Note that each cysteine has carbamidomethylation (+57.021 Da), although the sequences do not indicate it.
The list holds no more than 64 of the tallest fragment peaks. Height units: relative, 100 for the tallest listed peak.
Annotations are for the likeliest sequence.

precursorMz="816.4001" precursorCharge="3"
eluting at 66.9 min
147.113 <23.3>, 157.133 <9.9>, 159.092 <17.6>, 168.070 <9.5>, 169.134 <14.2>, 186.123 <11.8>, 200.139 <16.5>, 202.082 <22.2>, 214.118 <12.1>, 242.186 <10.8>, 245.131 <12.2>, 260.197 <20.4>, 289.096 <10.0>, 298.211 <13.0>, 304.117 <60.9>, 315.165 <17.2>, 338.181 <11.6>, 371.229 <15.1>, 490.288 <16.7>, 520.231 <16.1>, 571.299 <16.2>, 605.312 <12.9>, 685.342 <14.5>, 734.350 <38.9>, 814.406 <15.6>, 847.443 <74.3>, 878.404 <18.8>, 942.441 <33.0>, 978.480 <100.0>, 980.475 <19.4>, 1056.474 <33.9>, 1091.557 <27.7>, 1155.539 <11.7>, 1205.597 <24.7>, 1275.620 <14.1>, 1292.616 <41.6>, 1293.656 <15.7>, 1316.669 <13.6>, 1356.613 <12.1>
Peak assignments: 147.113: y1, 159.092: W immonium, 186.123: int NV-CO, 202.082: int SN, 214.118: int NV, 242.186: y2-H2O, 245.131: int LM, 260.197: y2, 315.165: int SNL, 371.229: y3-H2O, 490.288: y4, 520.231: b8-NH3++, 571.299: b4, 605.312: y5, 685.342: b5, 734.350: y6, 847.443: y7, 942.441: b7, 978.480: y8, 1056.474: b8, 1091.557: y9, 1155.539: b9, 1205.597: y10, 1275.620: y11-NH3, 1292.616: y11, 1356.613: b11
Likeliest peptide: WRVENQENVSNLMIEDTELK
ID confidence: secure
Molecular formula: C104H167N29O37S; Monoisotopic mass: 2446.1798 Da; Cleavages seen: 14 of 19; Protein: Adenylyl cyclase-associated protein 1 (CAP1, Q3SYV4); Position in protein: 326-345; Neutral mass: 2446.178 Da; Stretches of unproven order: W1-E4, Q6-E7, T17-E18

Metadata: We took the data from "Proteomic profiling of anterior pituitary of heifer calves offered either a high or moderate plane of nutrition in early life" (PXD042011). Taxon: Bos taurus. Recorded for this sample: material: anterior pituitary; treatment: high plane of nutrition; time: 21 weeks of age. Digestion was done with trypsin. Spectra were acquired by HCD fragmentation; the instrument was Q Exactive HF.